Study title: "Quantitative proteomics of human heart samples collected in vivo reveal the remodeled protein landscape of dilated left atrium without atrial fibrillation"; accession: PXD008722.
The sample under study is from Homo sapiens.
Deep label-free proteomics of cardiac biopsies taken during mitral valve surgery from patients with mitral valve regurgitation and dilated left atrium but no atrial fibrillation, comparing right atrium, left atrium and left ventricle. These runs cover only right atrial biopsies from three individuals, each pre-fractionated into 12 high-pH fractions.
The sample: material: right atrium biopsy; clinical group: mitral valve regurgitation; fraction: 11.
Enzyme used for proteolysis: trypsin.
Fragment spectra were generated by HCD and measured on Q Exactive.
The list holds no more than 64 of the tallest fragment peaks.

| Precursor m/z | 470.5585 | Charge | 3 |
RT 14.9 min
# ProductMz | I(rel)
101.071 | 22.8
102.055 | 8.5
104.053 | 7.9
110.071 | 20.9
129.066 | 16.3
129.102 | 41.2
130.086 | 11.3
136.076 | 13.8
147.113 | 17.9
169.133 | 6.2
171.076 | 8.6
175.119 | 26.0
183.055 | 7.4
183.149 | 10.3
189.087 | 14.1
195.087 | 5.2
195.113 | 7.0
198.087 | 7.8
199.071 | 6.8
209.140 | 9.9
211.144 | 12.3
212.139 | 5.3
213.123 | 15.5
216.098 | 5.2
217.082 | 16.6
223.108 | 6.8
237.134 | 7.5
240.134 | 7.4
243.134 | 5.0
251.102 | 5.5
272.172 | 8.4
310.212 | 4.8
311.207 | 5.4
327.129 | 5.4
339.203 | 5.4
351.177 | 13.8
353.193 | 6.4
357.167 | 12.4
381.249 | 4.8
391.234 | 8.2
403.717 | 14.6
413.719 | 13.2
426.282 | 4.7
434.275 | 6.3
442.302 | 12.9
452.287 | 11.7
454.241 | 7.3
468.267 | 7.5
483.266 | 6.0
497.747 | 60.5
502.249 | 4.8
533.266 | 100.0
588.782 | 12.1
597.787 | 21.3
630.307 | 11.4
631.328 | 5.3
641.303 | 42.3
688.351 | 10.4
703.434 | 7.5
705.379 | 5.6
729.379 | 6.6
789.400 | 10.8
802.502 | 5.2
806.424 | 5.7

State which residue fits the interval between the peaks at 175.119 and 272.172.
Between the peaks lies a gap of 97.053, matching proline (P), for which the residue mass is 97.053.

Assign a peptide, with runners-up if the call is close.
1) GASQ(+0.98)AGMTGYGRPR [secure, 99%]

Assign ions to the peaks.
175.119 is y1, 272.172 is y2, 705.379 is y6, 353.193 is y6²⁺, 806.424 is y7, 403.717 is y7²⁺, 497.747 is y9²⁺, 533.266 is y10²⁺, 597.787 is y11²⁺, 641.303 is y12²⁺, 129.066 is b2, 216.098 is b3, 468.267 is y4-NH3, 631.328 is y5-NH3, 688.351 is y6-NH3, 789.400 is y7-NH3, 588.782 is y11-H2O²⁺, 198.087 is b3-H2O, 327.129 is b4-H2O, 101.071 is a2, 189.087 is internal-SQ(+0.98)-CO, 199.071 is internal-SQ(+0.98)-H2O, 217.082 is internal-SQ(+0.98), 104.053 is immonium M, 136.076 is immonium Y